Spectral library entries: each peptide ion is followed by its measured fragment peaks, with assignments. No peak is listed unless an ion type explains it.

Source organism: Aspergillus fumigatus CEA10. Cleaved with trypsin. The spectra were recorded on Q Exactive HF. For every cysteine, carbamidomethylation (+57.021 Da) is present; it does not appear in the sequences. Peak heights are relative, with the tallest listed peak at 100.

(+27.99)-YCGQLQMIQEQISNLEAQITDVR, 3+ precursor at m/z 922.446
133.043	24	C(cam) immonium
136.076	13	Y immonium
164.071	19	a1
175.119	21	y1
186.087	5	internal-GQ
192.066	15	b1
200.103	7	internal-AQ
202.083	11	internal-SN
214.156	7	internal-QL-CO
240.098	11	internal-QE-H2O
242.150	27	internal-QL
243.132	5	internal-LE
258.109	18	internal-QE
274.187	100	y2
315.167	9	internal-ISN
324.101	8	a2
346.117	11	internal-CGQ
352.096	47	b2
353.182	7	internal-IQE-H2O
368.159	5	internal-QEQ-H2O
371.194	10	internal-IQE
373.190	18	internal-LQM
386.167	14	internal-QEQ
389.215	9	y3
409.119	14	b3
490.260	15	y4
519.166	34	b4-H2O
537.174	24	b4
603.346	13	y5
650.260	24	b5
731.405	11	y6
760.309	6	b6-H2O
802.444	33	y7
909.352	12	b7
931.484	34	y8
1044.568	15	y9
1158.601	9	y10
1245.647	34	y11
1358.727	7	y12
Confidence: fairly high, 90%

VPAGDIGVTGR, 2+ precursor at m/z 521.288
169.133	28	a2
175.119	16	y1
197.129	32	b2
341.146	39	internal-PAGD
489.277	61	y5
602.360	71	y6
774.413	65	y8
845.452	100	y9
942.498	18	y10
Confidence: high, 99%